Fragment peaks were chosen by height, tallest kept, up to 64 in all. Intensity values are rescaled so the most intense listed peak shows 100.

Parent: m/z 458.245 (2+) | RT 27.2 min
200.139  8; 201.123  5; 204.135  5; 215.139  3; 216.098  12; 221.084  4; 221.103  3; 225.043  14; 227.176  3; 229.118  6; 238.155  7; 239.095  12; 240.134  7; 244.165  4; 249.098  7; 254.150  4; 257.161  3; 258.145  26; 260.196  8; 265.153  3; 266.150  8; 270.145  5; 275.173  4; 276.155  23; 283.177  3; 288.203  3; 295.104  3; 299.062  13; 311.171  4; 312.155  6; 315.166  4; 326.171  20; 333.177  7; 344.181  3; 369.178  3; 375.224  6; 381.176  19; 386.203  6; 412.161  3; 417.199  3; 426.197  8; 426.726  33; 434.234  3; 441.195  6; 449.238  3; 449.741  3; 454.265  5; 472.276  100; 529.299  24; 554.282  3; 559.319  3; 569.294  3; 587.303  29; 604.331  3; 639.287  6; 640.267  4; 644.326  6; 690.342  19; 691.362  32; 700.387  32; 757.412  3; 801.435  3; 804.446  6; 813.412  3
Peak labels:
y4	472.276
y6	700.387
y5	587.303
y2-H2O	258.145
y2	276.155
internal LDP	326.171
b2	216.098
b4-H2O	426.197
internal DPVE	441.195
internal LD	229.118
internal DPV	312.155
y3	375.224
internal LD-CO	201.123
y4-H2O	454.265
b3-H2O	311.171
internal TL	215.139
precursor-H2O^2+i	449.741
y5-H2O	569.294
precursor-H2O^2	449.238
y7	801.435
Rank 1: [Carbamidomethyl]-GTLDPVEK [probable, 85%]
Modifications: carbamidomethylation on the N-terminus; Formula: C39H66N10O15; Explained intensity: 48%; Bonds covered: 6 of 7; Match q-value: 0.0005; From protein: Heat shock cognate 71 kDa protein (HSPA8, P11142); Measured neutral mass: 914.475 Da; Residues whose order the peaks leave open: E7-K8

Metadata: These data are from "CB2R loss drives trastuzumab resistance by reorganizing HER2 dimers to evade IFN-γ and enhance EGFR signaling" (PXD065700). Sample species: Homo sapiens. Cell lysis in GST buffer, co-immunoprecipitation (G-Sepharose or anti-HA beads), SDS-PAGE, in-gel trypsin digestion; nano Easy-nLC 1000 C18, 102-min gradient, Q Exactive DDA top 15; Mascot/Proteome Discoverer search. Conditions of this sample: strain: HEK293T; material: cells; genotype: HER2 overexpression. The proteins underwent trypsin digestion. How were the spectra acquired? On Q Exactive, using HCD.